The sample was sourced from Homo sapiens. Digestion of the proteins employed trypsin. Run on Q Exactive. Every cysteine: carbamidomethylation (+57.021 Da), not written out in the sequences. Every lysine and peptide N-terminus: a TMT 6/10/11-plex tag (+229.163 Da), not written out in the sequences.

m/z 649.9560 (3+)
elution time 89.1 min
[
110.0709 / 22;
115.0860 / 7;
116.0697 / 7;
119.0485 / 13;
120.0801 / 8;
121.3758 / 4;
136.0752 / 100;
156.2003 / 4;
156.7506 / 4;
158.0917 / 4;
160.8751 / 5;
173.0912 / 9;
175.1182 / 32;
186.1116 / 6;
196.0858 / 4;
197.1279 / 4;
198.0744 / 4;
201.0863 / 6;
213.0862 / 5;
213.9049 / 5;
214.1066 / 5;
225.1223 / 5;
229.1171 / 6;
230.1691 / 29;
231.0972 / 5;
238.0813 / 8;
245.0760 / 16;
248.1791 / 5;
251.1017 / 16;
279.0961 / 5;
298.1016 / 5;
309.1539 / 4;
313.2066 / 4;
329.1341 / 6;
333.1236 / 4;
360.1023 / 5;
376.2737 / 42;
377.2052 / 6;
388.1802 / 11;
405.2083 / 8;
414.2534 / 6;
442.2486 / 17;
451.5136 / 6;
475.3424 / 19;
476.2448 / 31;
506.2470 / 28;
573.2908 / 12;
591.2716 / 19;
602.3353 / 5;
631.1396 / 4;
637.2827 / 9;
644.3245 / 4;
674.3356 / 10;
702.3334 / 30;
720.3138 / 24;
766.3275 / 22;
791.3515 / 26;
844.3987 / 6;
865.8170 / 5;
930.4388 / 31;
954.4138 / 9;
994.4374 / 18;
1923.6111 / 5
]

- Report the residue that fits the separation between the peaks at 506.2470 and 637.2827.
  Delta = 131.0357; match: methionine (M) (residue mass 131.0405).

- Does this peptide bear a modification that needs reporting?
  Yes. Mods: oxidation on M1.

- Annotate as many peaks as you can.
  136.0752 -> imm Y; 175.1182 -> y1; 476.2448 -> y4; 930.4388 -> b6-64; 702.3334 -> b4-64; 230.1691 -> cleaved tag; 506.2470 -> b2; 791.3515 -> y7; 720.3138 -> y6; 766.3275 -> b4; 591.2716 -> y5; 994.4374 -> b6; 442.2486 -> b2-64; 251.1017 -> internal DY-28; 245.0760 -> internal ED; 573.2908 -> b3-64; 388.1802 -> y3-17; 173.0912 -> internal AT; 954.4138 -> y8; 637.2827 -> b3; 405.2083 -> y3; 377.2052 -> b1; 201.0863 -> internal AE; 229.1171 -> internal LD; 231.0972 -> internal TE; 213.0862 -> internal TE-18; 279.0961 -> internal DY; 158.0917 -> y1-17

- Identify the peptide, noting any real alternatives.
  M(ox)EMELDYAEDATER
How sure: 99%

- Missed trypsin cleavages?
  No, none.

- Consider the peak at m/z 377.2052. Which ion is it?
  m/z 377.2052 is assigned as b1, that is, the first residue (M), charge 1+.

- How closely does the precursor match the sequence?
  m/z (calc) = 649.9553; error = +1.1 ppm.